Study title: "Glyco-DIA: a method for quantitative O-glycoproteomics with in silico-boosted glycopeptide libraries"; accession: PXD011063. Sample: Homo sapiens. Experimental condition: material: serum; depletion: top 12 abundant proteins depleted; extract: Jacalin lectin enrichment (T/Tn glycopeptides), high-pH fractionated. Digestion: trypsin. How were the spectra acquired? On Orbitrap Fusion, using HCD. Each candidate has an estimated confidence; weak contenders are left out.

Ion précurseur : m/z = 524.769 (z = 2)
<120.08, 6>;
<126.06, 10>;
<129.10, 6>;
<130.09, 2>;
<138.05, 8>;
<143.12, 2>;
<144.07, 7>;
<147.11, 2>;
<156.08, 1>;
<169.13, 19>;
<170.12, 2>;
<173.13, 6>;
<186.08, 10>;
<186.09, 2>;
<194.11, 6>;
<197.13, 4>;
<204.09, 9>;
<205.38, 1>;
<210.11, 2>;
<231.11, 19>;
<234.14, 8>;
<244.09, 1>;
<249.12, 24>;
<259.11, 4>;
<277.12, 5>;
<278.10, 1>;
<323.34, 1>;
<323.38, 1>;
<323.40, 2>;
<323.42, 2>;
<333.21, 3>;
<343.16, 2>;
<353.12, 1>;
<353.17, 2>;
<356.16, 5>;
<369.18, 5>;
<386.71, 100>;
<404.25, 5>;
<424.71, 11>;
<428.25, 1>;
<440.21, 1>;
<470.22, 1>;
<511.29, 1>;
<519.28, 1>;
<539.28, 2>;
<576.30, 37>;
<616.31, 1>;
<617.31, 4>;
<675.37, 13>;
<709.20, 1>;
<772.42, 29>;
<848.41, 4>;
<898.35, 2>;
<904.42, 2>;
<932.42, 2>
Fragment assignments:
y1 147.11
y2 234.14
y3 333.21
y4 404.25
y5 519.28
y6 576.30
y7 675.37
y8 772.42
y8++ 386.71
b2 277.12
y1-H2O 129.10
y1-NH3 130.09
b2-H2O 259.11
b3-H2O 356.16
a2 249.12
PV-CO internal 169.13
PV internal 197.13
GDA internal 244.09
VGDA internal 343.16
PVGD internal 369.18
PVGDA internal 440.21
PVGDAV internal 539.28
Imm-F 120.08
First choice: EFPVGDAVSK (prob. 0.99)
PTMs: none | Formula: C47H73N11O16 | Explained intensity: 70% | Bond coverage: 8 of 9 | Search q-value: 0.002 | Peptide ends: one end was not made by the enzyme | Order not fixed by the main ion series: E1-F2